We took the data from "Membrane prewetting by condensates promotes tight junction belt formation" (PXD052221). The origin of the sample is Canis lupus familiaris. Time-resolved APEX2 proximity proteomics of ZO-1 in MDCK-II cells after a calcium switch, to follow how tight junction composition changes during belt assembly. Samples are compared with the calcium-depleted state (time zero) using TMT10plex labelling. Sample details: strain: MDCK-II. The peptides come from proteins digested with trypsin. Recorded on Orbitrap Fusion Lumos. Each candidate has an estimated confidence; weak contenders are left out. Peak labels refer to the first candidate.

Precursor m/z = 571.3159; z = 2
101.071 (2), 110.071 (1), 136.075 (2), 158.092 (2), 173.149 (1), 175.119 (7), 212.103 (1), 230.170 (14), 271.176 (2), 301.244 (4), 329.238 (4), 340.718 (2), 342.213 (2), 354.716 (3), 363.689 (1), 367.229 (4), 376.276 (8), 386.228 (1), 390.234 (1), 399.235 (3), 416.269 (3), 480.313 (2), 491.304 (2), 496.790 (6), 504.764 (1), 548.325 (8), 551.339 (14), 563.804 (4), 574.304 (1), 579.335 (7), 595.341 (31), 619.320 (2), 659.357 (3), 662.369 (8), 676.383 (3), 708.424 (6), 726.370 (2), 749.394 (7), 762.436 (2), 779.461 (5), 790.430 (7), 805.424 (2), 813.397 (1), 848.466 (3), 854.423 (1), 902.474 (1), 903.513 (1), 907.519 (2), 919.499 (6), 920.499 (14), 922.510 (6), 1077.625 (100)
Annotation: 175.119 y1 +R, 363.689 y5 2+, 813.397 y6 +S, 329.238 b1 +(+229.16)-V, 416.269 b2 +S, 579.335 b3 +Y, 726.370 b4 +M(+15.99), 854.423 b5 +Q, 158.092 y1-NH3, 271.176 y2-NH3, 399.235 y3-NH3, 749.394 y6-CH4SO, 662.369 b4-CH4SO, 790.430 b5-CH4SO, 903.513 b6-CH4SO, 301.244 a1, 551.339 a3, 101.071 Q immonium, 136.075 Y immonium, 230.170 whole tag
Shortlist: {"(+229.16)-VSYM(+15.99)QLR": "99%"}
Modified residues: a TMT 6/10/11-plex tag on the N-terminus and oxidation on M4 | Chemical formula: C47[13C]4H85N12[15N]O14S | Theoretical neutral mass: 1140.6164 Da | Precursor error: +0.7 ppm | Backbone bonds with an ion: 6 of 6 | Precursor neutral mass: 1140.617 Da